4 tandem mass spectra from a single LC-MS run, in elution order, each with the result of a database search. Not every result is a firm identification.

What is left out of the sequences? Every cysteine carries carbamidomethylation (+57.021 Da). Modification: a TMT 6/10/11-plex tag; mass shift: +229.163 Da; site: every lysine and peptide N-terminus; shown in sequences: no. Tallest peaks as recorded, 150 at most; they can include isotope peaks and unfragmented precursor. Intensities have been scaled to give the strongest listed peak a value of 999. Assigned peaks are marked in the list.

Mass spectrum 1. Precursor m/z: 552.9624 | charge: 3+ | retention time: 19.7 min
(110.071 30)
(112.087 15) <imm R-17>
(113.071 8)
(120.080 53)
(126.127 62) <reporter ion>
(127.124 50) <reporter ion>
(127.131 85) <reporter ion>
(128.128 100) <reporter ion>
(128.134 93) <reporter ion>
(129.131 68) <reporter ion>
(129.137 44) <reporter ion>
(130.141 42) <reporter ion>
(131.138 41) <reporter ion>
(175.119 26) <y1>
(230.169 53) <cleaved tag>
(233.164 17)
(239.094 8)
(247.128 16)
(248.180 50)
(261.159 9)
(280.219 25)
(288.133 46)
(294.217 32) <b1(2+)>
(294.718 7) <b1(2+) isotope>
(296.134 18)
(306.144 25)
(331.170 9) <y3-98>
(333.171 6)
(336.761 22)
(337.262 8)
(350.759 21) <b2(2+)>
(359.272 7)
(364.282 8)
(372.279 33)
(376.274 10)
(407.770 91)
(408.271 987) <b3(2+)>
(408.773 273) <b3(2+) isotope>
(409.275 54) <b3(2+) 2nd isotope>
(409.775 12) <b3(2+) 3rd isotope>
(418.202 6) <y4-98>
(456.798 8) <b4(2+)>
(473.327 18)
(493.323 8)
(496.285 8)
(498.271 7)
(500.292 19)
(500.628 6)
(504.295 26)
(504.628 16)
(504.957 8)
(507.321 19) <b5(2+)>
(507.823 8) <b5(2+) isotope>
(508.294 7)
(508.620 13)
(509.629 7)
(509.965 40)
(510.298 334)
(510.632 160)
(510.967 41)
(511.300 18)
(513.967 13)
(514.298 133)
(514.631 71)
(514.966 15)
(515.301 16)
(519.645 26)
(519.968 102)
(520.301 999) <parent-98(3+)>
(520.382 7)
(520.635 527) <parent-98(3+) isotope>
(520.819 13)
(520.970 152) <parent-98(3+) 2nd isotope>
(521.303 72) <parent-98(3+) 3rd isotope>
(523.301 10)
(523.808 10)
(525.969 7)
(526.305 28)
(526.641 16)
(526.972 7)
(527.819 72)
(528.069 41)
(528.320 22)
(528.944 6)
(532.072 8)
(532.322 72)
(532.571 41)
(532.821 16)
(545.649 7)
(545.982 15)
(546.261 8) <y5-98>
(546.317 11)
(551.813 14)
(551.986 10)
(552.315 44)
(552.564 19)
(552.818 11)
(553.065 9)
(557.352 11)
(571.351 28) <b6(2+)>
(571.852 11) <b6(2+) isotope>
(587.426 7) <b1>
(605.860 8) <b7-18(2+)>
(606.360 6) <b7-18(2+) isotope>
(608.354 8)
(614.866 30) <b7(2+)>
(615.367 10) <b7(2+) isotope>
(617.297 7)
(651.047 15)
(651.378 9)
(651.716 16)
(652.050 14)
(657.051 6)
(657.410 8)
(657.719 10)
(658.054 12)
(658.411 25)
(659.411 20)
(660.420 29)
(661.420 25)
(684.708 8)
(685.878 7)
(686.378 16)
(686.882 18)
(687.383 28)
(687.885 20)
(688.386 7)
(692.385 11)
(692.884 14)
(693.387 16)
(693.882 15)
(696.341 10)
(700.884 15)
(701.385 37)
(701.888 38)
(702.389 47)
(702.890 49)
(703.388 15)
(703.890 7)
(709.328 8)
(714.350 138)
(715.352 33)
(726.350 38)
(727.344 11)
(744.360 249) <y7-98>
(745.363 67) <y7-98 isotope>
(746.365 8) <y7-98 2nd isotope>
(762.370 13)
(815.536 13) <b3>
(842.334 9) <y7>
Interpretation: KLDPTQSS(ph)SR [45%]; KLDPTQSSS(ph)R [45%]; KLDPTQS(ph)SSR [10%]
The doubt is over which residue is modified.

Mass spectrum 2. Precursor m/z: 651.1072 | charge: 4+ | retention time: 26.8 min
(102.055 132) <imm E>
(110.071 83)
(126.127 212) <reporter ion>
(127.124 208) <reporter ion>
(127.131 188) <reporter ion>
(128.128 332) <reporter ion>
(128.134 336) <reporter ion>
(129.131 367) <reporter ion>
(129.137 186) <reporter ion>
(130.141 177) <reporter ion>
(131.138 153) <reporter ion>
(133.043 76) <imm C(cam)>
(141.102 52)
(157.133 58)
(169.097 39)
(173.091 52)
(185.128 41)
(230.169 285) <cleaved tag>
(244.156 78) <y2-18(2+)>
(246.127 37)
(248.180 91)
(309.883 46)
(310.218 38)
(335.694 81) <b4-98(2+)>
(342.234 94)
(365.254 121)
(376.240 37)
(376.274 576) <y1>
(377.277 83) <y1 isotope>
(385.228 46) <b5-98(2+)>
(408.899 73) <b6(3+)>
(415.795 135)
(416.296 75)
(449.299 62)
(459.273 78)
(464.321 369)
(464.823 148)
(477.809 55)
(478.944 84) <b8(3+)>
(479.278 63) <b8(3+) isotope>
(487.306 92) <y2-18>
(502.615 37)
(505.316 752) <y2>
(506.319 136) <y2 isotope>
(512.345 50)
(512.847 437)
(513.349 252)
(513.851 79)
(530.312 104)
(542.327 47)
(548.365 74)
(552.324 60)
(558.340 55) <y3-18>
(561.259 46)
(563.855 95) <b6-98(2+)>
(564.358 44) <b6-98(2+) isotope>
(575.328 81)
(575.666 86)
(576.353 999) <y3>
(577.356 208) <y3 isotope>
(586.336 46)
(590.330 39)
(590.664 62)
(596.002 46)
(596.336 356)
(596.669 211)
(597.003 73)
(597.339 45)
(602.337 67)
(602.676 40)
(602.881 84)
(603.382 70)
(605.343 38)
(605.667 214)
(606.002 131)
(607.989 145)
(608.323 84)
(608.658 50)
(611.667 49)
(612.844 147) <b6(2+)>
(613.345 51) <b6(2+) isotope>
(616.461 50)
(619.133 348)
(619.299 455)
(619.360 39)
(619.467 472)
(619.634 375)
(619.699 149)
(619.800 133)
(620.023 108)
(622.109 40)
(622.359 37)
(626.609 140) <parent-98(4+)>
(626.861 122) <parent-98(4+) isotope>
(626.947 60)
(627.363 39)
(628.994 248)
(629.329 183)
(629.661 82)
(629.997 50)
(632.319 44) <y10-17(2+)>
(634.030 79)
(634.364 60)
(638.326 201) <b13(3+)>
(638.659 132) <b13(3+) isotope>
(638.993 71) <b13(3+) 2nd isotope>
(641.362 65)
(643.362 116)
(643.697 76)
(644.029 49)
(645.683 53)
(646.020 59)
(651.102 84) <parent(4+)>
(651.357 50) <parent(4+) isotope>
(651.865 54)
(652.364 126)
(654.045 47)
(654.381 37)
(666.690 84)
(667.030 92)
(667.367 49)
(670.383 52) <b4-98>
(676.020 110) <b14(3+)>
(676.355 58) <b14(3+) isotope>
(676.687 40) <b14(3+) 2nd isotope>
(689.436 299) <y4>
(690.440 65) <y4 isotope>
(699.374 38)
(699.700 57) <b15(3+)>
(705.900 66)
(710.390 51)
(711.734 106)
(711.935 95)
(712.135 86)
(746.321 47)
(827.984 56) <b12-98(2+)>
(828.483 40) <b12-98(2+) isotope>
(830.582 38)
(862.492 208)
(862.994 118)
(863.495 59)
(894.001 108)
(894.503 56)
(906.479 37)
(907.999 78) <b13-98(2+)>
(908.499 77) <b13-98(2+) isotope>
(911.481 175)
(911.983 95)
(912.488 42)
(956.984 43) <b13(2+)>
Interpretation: RQSS(ph)VKPISSSGCLAEK [75%]; RQS(ph)SVKPISSSGCLAEK [25%]
The doubt is over which residue is modified.

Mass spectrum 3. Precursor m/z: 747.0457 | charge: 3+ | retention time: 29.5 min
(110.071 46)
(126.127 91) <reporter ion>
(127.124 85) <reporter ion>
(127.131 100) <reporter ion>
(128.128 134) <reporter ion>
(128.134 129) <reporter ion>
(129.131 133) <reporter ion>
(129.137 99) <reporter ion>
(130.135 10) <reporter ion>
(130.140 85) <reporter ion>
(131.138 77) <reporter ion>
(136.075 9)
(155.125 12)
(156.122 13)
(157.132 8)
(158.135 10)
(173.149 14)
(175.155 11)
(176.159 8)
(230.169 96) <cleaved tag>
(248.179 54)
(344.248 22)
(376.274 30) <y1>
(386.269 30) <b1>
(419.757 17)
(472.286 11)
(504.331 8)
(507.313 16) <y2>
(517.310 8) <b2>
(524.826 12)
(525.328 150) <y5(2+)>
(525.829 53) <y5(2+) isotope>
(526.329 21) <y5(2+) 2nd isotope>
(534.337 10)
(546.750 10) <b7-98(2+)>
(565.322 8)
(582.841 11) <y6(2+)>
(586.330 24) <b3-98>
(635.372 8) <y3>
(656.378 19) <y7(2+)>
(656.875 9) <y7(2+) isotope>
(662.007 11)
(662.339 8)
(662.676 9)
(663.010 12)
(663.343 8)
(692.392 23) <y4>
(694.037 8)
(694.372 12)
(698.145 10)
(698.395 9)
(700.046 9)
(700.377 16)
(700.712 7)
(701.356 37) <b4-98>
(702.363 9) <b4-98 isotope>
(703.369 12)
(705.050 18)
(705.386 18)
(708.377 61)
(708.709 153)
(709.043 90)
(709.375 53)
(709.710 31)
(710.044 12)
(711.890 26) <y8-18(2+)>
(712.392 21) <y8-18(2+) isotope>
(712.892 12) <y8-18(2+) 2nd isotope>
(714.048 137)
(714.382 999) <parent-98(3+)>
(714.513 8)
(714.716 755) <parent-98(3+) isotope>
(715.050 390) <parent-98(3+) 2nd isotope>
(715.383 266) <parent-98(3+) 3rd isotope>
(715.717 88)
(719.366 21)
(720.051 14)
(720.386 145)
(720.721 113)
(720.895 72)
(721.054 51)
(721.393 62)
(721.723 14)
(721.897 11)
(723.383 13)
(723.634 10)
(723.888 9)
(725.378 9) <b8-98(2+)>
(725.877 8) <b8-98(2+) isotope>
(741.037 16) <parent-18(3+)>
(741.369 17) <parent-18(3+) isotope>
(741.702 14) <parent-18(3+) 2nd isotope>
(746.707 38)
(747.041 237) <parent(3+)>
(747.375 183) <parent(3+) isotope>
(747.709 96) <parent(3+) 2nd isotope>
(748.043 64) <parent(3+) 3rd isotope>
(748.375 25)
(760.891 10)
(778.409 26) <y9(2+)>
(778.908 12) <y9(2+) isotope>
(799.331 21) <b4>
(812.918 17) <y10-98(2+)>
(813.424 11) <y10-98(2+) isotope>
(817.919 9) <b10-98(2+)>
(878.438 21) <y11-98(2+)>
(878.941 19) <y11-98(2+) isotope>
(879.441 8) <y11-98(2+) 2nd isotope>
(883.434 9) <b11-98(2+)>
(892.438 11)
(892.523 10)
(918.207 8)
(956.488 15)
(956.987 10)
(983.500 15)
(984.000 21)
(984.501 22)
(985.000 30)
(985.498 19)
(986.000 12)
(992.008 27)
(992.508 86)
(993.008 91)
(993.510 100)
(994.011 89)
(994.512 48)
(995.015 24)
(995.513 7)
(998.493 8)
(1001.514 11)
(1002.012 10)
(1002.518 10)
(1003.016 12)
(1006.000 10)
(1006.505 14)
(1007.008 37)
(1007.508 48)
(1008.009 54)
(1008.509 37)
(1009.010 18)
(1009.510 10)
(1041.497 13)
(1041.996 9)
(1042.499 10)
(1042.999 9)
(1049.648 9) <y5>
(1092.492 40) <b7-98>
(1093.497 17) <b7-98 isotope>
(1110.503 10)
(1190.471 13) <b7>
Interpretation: RMS(ph)DEFDKGQMK [99%]

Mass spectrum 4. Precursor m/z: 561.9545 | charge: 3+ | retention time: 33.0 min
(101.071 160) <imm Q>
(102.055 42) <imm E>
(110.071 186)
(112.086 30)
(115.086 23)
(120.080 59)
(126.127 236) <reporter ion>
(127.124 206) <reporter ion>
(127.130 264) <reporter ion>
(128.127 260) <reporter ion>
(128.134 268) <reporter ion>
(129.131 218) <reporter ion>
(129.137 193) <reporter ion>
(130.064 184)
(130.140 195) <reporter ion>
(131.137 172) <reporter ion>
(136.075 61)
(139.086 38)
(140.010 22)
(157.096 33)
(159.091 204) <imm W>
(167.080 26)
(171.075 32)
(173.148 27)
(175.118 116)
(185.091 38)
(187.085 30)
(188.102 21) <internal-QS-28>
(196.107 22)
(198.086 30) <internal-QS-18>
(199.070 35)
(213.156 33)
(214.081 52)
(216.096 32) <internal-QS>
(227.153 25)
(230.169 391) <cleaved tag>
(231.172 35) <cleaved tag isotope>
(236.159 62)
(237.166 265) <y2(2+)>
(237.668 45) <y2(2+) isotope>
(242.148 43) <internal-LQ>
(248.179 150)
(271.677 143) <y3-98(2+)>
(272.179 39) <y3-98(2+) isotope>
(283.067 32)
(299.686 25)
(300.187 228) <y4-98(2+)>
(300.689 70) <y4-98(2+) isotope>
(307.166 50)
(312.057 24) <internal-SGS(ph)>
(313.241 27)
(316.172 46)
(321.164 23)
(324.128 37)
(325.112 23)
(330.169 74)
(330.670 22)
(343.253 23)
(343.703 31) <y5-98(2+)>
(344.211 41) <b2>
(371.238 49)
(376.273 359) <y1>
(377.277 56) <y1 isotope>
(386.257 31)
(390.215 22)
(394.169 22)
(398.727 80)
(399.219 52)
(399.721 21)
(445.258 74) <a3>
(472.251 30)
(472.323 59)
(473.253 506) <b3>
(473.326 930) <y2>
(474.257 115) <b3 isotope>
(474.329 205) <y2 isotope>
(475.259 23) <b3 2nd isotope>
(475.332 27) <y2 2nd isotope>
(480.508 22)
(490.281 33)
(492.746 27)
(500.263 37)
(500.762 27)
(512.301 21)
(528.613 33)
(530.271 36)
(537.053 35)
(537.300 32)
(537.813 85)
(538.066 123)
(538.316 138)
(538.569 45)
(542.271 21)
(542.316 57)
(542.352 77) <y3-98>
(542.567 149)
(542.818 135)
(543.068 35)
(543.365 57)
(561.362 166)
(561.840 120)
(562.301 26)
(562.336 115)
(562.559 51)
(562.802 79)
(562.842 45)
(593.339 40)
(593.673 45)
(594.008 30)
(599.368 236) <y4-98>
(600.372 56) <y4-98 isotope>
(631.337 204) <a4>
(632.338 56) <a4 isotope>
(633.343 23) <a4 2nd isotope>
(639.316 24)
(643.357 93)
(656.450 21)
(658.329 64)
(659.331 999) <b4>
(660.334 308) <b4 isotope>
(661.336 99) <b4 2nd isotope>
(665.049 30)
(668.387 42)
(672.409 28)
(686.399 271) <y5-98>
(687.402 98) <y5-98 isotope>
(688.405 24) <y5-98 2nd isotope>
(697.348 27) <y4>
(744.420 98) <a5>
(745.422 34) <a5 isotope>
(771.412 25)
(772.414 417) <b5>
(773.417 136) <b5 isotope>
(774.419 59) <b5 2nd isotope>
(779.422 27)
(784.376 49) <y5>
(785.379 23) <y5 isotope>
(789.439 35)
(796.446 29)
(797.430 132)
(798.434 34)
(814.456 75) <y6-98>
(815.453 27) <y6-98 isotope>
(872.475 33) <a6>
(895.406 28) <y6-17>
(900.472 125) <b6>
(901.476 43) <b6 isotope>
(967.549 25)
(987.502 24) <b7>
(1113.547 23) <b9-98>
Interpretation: GGEWLQSGS(ph)PK [99%]

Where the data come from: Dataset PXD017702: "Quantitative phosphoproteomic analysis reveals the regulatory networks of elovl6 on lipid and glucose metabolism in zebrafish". Source species: Danio rerio. Conditions of this sample: material: liver; extract: IMAC phosphopeptide enrichment; tmt mix: wild type and elovl6 knockout livers. Proteins were digested with trypsin. Instrument and fragmentation method: Q Exactive Plus, HCD.